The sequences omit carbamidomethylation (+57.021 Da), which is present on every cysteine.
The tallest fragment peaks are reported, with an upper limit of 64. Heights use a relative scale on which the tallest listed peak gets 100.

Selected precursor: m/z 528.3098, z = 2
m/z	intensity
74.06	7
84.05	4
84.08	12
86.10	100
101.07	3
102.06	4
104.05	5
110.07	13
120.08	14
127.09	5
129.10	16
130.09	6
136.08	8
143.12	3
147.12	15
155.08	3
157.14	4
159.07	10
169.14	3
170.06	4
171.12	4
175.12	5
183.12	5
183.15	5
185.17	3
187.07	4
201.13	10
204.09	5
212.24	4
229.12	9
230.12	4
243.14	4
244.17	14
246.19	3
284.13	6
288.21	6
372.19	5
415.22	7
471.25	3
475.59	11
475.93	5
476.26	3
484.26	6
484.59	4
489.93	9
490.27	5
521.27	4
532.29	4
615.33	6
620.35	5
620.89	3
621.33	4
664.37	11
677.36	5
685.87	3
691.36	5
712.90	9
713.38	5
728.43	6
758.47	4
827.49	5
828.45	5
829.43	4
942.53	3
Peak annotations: imm E-H2O = 84.05, imm K-NH3 = 84.08, imm L/I = 86.10, imm E = 102.06, y1-H2O = 129.10, y1-NH3 = 130.09, y1 = 147.12, a2 = 201.13, b2 = 229.12, y2 = 244.17, int(VLEE) = 471.25, y5 = 615.33, y6 = 728.43, y7 = 827.49, y8 = 942.53
Candidates:
1. LDVLEEIPK [0.99]
Modifications: none
Calculated monoisotopic mass: 1054.5910 Da
Error: +13.3 ppm
Explained intensity: 44%
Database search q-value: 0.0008
Protein match: NADH dehydrogenase [ubiquinone] 1 alpha subcomplex subunit 5 (NDUFA5, Q16718)
Residues: 32-40
Species: Homo sapiens
Specificity: one end was not made by the enzyme
Order not shown by the fragments: E5-I7

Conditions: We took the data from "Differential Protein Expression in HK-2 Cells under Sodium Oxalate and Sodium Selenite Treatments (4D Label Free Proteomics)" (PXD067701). The origin of the sample is Homo sapiens. Sample details: strain: HK-2; material: cells. The protease here was trypsin. Spectra were recorded on Q Exactive using HCD fragmentation.